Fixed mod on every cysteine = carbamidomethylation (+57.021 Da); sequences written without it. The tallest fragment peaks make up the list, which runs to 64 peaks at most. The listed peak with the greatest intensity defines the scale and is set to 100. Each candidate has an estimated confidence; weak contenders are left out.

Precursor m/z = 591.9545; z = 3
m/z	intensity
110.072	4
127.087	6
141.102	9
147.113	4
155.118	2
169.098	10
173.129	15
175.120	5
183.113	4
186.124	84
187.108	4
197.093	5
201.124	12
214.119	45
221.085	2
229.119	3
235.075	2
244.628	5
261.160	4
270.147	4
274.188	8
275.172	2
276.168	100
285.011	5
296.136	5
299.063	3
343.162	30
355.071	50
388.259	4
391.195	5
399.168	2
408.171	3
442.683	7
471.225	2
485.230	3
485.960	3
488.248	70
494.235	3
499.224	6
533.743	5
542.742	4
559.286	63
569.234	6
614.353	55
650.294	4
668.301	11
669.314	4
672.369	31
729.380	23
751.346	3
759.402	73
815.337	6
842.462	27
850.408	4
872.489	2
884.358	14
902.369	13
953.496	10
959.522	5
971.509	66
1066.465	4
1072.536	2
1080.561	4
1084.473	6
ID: TGHTGDVM[Oxidation]SLSLAPDTR
Probability correct: 99%
Bond coverage: 12 of 16
Organism: Homo sapiens
Neutral mass: 1772.842 Da
Ion assignments: {"immonium H": 110.072, "int. AP-CO": 141.102, "int. AP": 169.098, "int. SL-CO": 173.129, "y1": 175.120, "int. SL-H2O": 183.113, "int. SL": 201.124, "int. M[Oxidation]S": 235.075, "y4²⁺": 244.628, "y2": 276.168, "b3": 296.136, "y3": 391.195, "b8-H2O²⁺": 399.168, "b8²⁺": 408.171, "b9-H2O²⁺": 442.683, "y4-NH3": 471.225, "y4": 488.248, "b10-H2O²⁺": 499.224, "b11-H2O²⁺": 542.742, "y5": 559.286, "b6": 569.234, "b7-H2O": 650.294, "b7": 668.301, "y6": 672.369, "y7": 759.402, "b8": 815.337, "y8": 872.489, "b9-H2O": 884.358, "b9": 902.369, "y9": 959.522, "b11-H2O": 1084.473}

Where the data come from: organism=Homo sapiens. Acquired with HCD fragmentation.